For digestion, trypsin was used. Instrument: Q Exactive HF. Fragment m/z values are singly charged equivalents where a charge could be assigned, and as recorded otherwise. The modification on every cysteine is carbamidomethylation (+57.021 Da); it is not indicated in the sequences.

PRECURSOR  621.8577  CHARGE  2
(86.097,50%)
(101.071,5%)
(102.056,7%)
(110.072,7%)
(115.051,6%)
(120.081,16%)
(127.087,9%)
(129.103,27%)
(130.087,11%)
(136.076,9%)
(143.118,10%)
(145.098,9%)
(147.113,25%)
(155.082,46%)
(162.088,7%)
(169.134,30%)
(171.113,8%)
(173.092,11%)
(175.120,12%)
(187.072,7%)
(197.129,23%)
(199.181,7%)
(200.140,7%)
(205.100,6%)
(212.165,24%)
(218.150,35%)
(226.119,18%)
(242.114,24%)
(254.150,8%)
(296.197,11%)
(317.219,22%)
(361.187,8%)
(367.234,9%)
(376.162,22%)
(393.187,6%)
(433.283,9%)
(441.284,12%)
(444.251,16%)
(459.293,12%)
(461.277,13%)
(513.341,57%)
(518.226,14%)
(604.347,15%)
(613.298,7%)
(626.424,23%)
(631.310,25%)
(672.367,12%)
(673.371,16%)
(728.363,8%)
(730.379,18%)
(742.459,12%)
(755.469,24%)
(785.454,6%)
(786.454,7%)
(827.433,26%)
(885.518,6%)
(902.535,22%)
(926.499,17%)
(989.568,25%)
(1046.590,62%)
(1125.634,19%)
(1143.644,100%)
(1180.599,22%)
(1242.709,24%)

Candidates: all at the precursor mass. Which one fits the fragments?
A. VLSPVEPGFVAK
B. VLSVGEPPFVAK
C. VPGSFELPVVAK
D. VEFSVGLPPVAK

C, sequence VPGSFELPVVAK. Matches (b and y ions) = 5 for A, 5 for B, 15 for C and 5 for D.

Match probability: 0.99
Assignments: y11 at 1143.64; y10 at 1046.59; y5 at 513.34; imm(L/I) at 86.10; PG internal at 155.08; y2 at 218.15; a2 at 169.13; y1-H2O at 129.10; b8 at 827.43; y1 at 147.11; PGSFEL internal at 631.31; y9 at 989.57; PGS internal at 242.11; prec at 1242.71; y7 at 755.47; y6 at 626.42; b2 at 197.13; y8 at 902.54; y3 at 317.22; y11-H2O at 1125.63; b7 at 730.38; b9 at 926.50; imm(F) at 120.08; PGSFE internal at 518.23; y1-NH3 at 130.09; PVV internal at 296.20; VA-CO internal at 143.12; PG-CO internal at 127.09; PVVA internal at 367.23; VA internal at 171.11; b3 at 254.15; y2-H2O at 200.14; imm(E) at 102.06; y8-NH3 at 885.52